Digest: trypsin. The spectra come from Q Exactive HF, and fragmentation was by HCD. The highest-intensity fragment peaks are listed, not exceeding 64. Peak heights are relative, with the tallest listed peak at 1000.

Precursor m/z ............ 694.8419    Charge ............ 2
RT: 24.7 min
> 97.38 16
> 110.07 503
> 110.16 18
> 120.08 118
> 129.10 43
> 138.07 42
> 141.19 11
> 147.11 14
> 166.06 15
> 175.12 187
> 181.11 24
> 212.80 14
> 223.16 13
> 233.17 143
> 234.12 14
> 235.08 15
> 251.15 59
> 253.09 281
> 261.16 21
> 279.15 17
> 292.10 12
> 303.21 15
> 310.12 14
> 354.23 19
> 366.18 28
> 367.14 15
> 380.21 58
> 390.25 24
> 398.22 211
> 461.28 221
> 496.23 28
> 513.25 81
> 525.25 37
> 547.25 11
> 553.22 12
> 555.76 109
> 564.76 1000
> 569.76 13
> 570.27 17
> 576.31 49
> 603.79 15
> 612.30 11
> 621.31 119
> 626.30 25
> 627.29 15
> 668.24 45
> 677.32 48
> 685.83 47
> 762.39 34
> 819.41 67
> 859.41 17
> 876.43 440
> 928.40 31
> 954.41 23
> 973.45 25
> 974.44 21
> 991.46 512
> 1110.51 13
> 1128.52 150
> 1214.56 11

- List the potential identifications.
  - FLHDGGWDASKR, 0.99

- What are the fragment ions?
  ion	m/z
immonium H	110.07
immonium F	120.08
y1	175.12
internal LH-CO	223.16
a2	233.17
internal LH	251.15
internal HD	253.09
b2	261.16
y2	303.21
internal HDG	310.12
internal LHD	366.18
internal HDGG	367.14
b3-H2O	380.21
y3	390.25
b3	398.22
y4	461.28
y9++	496.23
b4	513.25
y10-H2O++	555.76
y10++	564.76
b5	570.27
y5	576.31
y11-H2O++	612.30
y11++	621.31
b6	627.29
p-H2O++	685.83
y6	762.39
y7	819.41
y8-NH3	859.41
y8	876.43
b8	928.40
y9-H2O	973.45
y9-NH3	974.44
y9	991.46
y10-H2O	1110.51
y10	1128.52
b11	1214.56

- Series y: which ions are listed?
  y1, y2, y3, y4, y5, y6, y7, y8, y9, y10 and y11.

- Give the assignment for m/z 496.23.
  m/z 496.23 represents y9++, namely the last 9 residues (DGGWDASKR), charge 2+.

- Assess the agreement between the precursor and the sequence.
  The theoretical m/z is 694.8389, which gives an error of +4.3 ppm.

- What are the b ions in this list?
  b2, b3, b4, b5, b6, b8 and b11.